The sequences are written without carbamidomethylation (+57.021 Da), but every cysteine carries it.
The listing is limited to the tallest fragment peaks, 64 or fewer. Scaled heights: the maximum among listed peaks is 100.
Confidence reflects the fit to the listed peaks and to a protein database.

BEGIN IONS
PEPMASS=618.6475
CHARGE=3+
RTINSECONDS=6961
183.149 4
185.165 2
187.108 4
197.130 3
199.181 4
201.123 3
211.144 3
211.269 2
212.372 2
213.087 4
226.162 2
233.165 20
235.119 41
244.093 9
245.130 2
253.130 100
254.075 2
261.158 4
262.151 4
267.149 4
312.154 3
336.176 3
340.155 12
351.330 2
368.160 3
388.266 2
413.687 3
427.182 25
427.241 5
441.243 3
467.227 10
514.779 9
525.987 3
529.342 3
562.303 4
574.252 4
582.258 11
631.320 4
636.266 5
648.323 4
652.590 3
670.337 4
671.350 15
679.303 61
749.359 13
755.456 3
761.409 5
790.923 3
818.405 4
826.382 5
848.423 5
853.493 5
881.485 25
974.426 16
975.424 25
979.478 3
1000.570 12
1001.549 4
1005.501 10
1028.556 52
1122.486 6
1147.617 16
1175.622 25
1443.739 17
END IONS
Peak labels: {"253.13": "y2", "368.16": "y3", "467.23": "y4", "582.26": "y5", "679.30": "y6", "340.16": "y6^2", "826.38": "y7", "413.69": "y7^2", "670.34": "y11^2", "790.92": "y13^2", "848.42": "y14^2", "671.35": "b6", "336.18": "b6^2", "881.49": "b8", "441.24": "b8^2", "1028.56": "b9", "514.78": "b9^2", "1175.62": "b10", "235.12": "y2-18", "853.49": "a8", "183.15": "PI-28 internal", "211.14": "PI internal", "213.09": "PD internal", "233.17": "IF-28 internal", "244.09": "DQ internal", "245.13": "FP internal", "261.16": "IF internal", "312.15": "PDV internal", "427.18": "PDVD internal"}
Peptide: SADQIRPIFFPDVDPH - 0.99
Mods: none
Elemental formula: C85H124N22O25
Theoretical neutral mass: 1852.9108 Da
Precursor mass error: +5.3 ppm
Matched intensity: 70%
Taxon: Homo sapiens
Measured neutral mass: 1852.921 Da
Stretches of unproven order: S1-A2, Q4-I5, P7-I8, P15-H16

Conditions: Species of origin: Homo sapiens. A methods benchmark asking whether a fast online 2D SCX-RP UHPLC-MS/MS workflow can match or beat long-gradient 1D RP UHPLC-MS/MS for proteome coverage, given total analysis time and sample amount. A human cell lysate digest was analysed by 1D runs with gradients from 45 to 600 min in triplicate, and by 2D runs with short or long gradients over SCX salt-step fractions. The sample: run type: fraction series; material: cell lysate tryptic digest; method: 2D SCX-RP UHPLC-MS/MS, long gradients; fraction: SCX 50 mM salt step. The method of fragmentation was HCD.